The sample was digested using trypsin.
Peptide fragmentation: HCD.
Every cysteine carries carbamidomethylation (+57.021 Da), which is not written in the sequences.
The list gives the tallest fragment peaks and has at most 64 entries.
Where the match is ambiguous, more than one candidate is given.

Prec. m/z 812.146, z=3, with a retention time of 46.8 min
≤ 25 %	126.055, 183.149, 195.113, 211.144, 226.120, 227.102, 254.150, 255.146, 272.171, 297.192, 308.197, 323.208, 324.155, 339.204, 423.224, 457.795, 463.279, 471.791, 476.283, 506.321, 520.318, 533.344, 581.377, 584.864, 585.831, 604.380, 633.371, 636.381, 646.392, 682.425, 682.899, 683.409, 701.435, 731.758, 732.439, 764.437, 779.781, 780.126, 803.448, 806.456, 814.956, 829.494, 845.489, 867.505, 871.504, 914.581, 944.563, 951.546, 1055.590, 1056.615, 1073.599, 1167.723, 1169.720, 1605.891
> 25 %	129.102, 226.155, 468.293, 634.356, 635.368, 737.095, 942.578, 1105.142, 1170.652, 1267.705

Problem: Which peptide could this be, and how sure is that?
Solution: PKPPIPAKPQLPPEVYTIPVPR
Confidence: near certain

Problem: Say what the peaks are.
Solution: 272.171 [y2], 468.293 [y4], 581.377 [y5], 682.425 [y6], 845.489 [y7], 944.563 [y8], 1073.599 [y9], 1170.652 [y10], 585.831 [y10^2+], 1267.705 [y11], 634.356 [y11^2+], 1605.891 [y14], 803.448 [y14^2+], 867.505 [y15^2+], 951.546 [y17^2+], 1056.615 [y19^2+], 1105.142 [y20^2+], 737.095 [y20^3+], 226.155 [b2], 323.208 [b3], 533.344 [b5], 701.435 [b7], 1167.723 [b11], 255.146 [y2-17], 1055.590 [y9-18], 183.149 [PI-28 internal], 195.113 [PP internal], 211.144 [PI internal], 226.120 [PQ internal], 227.102 [PE internal], 297.192 [PAK internal], 308.197 [PPI internal], 324.155 [PPE internal], 339.204 [PQL internal], 423.224 [PPEV internal], 476.283 [PPIPA internal], 604.380 [PPIPAK internal]